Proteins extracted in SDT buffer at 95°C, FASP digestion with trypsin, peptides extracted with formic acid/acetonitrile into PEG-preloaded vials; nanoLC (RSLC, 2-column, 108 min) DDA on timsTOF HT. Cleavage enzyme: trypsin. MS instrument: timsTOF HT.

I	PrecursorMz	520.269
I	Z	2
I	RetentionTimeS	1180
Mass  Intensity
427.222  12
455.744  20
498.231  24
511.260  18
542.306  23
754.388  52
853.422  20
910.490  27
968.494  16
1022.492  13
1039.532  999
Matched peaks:
  542.306 y5
  754.388 y7
  910.490 y8
  455.744 y8^2
  498.231 b4
  853.422 b7
  427.222 b7^2
  511.260 prec-18^2
  1039.532 prec
Potential peptides:
1. ERPDAQRPA (prob. 99%)
Modifications: none
Formula: C42H70N16O15
Cleavages seen: 4 of 8
Cleavage: one end was not made by the enzyme